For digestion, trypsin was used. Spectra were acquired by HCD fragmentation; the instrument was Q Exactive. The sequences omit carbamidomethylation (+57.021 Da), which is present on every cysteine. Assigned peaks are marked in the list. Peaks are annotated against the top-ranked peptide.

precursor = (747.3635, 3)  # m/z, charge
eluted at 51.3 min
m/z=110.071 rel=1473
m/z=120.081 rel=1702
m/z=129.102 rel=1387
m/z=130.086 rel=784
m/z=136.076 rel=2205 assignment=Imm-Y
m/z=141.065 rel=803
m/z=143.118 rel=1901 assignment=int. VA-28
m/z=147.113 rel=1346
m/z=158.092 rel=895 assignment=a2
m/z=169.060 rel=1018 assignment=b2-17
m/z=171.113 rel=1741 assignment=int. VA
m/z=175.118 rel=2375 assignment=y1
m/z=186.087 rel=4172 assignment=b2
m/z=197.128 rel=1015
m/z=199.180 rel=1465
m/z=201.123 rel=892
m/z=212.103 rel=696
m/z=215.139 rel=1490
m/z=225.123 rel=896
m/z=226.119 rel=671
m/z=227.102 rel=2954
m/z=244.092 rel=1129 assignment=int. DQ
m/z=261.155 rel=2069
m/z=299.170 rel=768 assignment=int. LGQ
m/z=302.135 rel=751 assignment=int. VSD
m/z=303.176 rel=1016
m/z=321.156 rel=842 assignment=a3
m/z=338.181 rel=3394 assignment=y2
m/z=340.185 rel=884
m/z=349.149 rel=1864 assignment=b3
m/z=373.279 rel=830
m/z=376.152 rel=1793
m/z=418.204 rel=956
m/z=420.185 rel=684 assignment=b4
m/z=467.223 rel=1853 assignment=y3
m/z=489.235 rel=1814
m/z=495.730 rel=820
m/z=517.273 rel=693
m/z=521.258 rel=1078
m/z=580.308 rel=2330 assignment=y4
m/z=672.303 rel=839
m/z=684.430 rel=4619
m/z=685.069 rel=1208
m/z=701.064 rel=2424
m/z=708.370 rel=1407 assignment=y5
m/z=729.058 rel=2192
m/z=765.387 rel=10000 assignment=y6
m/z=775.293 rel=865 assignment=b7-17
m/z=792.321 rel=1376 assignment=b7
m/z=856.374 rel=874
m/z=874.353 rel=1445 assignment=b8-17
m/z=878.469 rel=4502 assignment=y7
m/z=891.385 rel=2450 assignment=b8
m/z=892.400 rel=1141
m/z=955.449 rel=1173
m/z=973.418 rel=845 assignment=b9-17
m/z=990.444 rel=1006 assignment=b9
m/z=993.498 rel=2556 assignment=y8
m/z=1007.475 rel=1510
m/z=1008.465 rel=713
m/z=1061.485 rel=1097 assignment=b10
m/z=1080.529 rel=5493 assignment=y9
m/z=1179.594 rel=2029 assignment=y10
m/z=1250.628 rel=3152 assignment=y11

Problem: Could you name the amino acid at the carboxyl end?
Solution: It is arginine (R).

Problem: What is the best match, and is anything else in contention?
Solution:
  ANYAEDQVVAVSDLGQIEYR (0.99)

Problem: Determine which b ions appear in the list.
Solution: b2, b3, b4, b7, b8, b9 and b10.